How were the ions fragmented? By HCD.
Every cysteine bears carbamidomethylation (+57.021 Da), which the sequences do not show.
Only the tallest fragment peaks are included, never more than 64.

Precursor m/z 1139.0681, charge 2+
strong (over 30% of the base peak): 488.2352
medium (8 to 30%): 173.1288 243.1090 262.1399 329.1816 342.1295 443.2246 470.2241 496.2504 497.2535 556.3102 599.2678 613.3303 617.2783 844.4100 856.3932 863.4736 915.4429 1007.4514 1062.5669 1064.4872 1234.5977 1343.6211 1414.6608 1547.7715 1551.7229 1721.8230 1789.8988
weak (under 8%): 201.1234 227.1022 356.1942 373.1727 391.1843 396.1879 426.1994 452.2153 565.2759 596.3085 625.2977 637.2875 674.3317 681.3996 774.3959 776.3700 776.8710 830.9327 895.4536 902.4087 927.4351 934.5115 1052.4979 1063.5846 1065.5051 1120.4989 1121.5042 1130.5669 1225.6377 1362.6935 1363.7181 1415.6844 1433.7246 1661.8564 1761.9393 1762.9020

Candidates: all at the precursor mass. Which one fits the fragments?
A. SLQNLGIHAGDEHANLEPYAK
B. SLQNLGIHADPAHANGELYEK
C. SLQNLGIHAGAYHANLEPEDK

Choose C, SLQNLGIHAGAYHANLEPEDK.

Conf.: 99%
Peak assignments:
173.13: a2
201.12: b2
227.10: int. EP
243.11: int. QN
262.14: y2
329.18: b3
342.13: int. PED
356.19: int. LQN
373.17: y3-H2O
391.18: y3
426.20: b4-NH3
443.22: b4
470.22: y4-H2O
488.24: y4
556.31: b5
596.31: b6-NH3
599.27: y5-H2O
613.33: b6
617.28: y5
774.40: b15^2+
776.37: y14^2+
776.87: y14^2+ isotope
830.93: b16^2+
844.41: y7
863.47: b8
895.45: b17^2+
915.44: y8
934.51: b9
1052.50: y9
1062.57: b11
1225.64: b12
1343.62: y12
1362.69: b13
1414.66: y13
1433.72: b14
1547.77: b15
1551.72: y14
1721.82: y16
1789.90: b17